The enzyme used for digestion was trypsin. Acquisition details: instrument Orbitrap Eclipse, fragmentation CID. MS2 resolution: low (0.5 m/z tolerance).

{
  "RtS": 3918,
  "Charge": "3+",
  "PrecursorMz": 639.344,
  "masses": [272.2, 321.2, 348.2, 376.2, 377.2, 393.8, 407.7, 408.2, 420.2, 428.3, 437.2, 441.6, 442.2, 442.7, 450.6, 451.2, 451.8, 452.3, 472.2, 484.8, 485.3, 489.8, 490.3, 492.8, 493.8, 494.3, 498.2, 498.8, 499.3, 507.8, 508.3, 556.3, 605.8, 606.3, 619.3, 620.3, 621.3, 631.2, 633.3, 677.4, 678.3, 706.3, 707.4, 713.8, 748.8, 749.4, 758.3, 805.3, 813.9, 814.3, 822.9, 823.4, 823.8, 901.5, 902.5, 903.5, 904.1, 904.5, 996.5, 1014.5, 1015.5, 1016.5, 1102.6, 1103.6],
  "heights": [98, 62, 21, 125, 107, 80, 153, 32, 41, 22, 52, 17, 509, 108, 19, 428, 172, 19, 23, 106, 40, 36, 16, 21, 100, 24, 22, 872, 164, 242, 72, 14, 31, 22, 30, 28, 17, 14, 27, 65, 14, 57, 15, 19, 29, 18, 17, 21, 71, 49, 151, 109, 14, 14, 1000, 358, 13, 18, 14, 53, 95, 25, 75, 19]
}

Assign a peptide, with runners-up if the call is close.
[TMTpro]-DVTGHSIPVSFAEPR
Estimated confidence: near certain, 99%

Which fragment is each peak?
272.2 y2
407.7 b5 2+
420.2 b1
451.2 b6 2+
451.8 y8 2+
472.2 y4
498.8 b7-H2O 2+
507.8 b7 2+
605.8 b9 2+
619.3 y5
677.4 b4
678.3 b4 M+1
706.3 y6
707.4 y6 M+1
748.8 y14 2+
805.3 y7
813.9 b13-H2O 2+
814.3 b5
822.9 b13 2+
901.5 b6
902.5 y8
903.5 y8 M+1
1014.5 b7
1015.5 y9
1016.5 y9 M+1
1102.6 y10
1103.6 y10 M+1

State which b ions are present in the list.
b1, b4, b5, b6, b7, b9 and b13.

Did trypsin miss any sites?
The peptide contains none.